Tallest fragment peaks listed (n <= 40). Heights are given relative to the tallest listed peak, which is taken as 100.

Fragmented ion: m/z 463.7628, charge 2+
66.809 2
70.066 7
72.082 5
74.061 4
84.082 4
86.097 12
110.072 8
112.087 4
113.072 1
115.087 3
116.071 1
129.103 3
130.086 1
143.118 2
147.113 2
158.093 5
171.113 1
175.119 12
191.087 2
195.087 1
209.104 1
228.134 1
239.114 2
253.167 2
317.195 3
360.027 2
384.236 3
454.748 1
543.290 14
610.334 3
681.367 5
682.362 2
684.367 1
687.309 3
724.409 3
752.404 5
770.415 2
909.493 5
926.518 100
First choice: GGLRPEAAR
Estimated confidence: very strong, 99%
Modifications: none
Formula: C38H67N15O12
Theoretical neutral mass: 925.5094 Da
Intensity explained: 75%
Bond coverage: 5 of 8
Precursor neutral mass: 925.511 Da
Annotated peaks: y1 (175.119); y3 (317.195); y5 (543.290); b3 (228.134); b4 (384.236); b6 (610.334); b7 (681.367); b8 (752.404); y1-NH3 (158.093); y6-NH3 (682.362); a8 (724.409); p (926.518); P immonium (70.066); L/I immonium (86.097); R-NH3 immonium (112.087)

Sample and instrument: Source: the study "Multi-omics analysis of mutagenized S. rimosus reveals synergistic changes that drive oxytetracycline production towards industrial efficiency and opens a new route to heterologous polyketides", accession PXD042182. Source species: Streptomyces rimosus subsp. rimosus. Digestion protease: trypsin. The peptides were measured on Q Exactive HF. Fragments with a clear isotope pattern were recalculated as singly charged ions.